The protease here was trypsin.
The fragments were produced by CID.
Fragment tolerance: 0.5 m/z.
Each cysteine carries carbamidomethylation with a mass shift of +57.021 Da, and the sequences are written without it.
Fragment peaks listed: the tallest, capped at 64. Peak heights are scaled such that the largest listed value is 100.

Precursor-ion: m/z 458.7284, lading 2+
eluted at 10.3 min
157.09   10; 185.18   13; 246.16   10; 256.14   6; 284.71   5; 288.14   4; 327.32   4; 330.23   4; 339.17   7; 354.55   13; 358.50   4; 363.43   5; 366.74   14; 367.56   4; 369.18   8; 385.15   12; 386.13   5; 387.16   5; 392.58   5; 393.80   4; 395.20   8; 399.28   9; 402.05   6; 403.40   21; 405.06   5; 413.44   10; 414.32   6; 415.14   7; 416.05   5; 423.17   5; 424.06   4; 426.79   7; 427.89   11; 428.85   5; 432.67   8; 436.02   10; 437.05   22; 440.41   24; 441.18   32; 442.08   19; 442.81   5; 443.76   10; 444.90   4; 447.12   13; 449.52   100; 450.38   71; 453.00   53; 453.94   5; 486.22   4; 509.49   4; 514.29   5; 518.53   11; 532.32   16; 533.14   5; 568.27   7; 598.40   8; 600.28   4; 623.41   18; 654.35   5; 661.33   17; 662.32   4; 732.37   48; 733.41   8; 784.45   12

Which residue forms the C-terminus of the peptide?
Residue: asparagine (N).

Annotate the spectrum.
a2 157.09 | b2 185.18 | b3 256.14 | y6²⁺ 366.74 | b4 or y3-H2O 385.15 | p-H2O²⁺ 449.52 | y4 532.32 | y4 M+1 533.14 | y5 661.33 | y5 M+1 662.32 | y6 732.37 | y6 M+1 733.41 | b7 784.45

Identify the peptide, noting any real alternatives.
ALAEENRN (prob. 0.99)